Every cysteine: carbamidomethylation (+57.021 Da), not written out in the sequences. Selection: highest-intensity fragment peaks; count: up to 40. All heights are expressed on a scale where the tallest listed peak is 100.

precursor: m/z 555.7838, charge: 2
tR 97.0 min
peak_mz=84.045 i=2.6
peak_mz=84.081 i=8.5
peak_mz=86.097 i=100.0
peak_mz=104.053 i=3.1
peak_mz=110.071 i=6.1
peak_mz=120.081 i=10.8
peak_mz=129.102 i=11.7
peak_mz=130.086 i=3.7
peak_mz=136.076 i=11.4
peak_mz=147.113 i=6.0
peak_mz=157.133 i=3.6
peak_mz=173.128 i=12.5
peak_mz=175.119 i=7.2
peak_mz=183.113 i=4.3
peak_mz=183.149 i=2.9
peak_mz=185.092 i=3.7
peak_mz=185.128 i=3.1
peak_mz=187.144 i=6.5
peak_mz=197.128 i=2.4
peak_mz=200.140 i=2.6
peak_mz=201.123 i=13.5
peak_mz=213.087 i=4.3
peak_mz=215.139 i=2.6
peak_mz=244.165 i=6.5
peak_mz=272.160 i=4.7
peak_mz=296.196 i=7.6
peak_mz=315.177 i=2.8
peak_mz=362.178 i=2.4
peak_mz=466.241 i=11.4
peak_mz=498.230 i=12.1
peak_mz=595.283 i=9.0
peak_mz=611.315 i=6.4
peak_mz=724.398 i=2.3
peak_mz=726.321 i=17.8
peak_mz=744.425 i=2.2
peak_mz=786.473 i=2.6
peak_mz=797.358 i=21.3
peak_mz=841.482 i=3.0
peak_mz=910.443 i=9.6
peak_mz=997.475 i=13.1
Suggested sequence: ISLAMESFGR
Posterior probability: 0.99
Modified residues: none
Chemical formula: C48H79N13O15S
Theoretical neutral mass: 1109.5539 Da
Precursor error: -0.8 ppm
Share of listed intensity explained: 70%
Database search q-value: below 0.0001
Precursor neutral mass: 1109.553 Da
Order not fixed by the main ion series: S7-G9
Identified fragments: Imm-E-H2O at 84.045; Imm-L/I at 86.097; Imm-M at 104.053; Imm-F at 120.081; int LA-CO at 157.133; a2 at 173.128; y1 at 175.119; b2-H2O at 183.113; int LA at 185.128; b2 at 201.123; int SLA at 272.160; b3-H2O at 296.196; y3-NH3 at 362.178; y4 at 466.241; y5 at 595.283; y6 at 726.321; y7 at 797.358; y8 at 910.443; y9 at 997.475

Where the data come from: The sample originates from Schistosoma mansoni. Sample conditions: material: male head; time: adult, 45 days after mouse infection; sex: male. Cleavage enzyme: trypsin.